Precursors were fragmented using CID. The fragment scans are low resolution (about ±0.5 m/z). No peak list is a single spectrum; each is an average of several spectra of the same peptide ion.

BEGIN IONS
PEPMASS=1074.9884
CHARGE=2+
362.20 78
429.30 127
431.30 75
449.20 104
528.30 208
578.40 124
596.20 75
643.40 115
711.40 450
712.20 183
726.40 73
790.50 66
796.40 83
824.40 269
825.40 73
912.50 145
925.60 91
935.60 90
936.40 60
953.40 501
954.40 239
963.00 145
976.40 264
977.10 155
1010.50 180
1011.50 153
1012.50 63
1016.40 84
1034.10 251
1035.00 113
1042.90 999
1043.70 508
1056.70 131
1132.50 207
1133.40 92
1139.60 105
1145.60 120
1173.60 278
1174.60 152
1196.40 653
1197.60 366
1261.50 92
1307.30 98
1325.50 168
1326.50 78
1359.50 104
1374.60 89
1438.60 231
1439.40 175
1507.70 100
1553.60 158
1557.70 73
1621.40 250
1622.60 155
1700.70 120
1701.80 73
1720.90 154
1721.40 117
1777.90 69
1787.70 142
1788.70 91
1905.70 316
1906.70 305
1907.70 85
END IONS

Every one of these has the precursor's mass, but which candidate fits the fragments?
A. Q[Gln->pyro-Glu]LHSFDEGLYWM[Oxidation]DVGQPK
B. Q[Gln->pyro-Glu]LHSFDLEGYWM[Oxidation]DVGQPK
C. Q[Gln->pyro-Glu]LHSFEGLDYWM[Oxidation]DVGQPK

B
Per candidate, the matched b and y ions number 23 for A, 26 for B and 21 for C.

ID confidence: confident, 99%
Peak identities: y(4) = 429.30, y(5) = 528.30, y(6) = 643.40, y(7) = 790.50, y(8) = 976.40, y(9) = 1139.60, y(10) = 1196.40, y(11) = 1325.50, y(12) = 1438.60, y(13) = 1553.60, y(14) = 1700.70, y(15) = 1787.70, y(16)^2 = 963.00, b(3) = 362.20, b(4) = 449.20, b(5) = 596.20, b(6) = 711.40, b(7) = 824.40, b(8) = 953.40, b(9) = 1010.50, b(10) = 1173.60, b(11) = 1359.50, b(13) = 1621.40, b(14) = 1720.90, b(15) = 1777.90, b(16) = 1905.70, b(4)-H2O = 431.30, a(7) = 796.40, b(5)-H2O or b(10)-H2O^2 = 578.40, b(7) isotope = 825.40, b(8) isotope = 954.40, b(10) isotope = 1174.60, y(10) isotope = 1197.60, y(11) isotope = 1326.50, y(12) isotope = 1439.40, b(13) isotope = 1622.60, y(14) isotope = 1701.80, y(15) isotope = 1788.70, b(16) isotope = 1906.70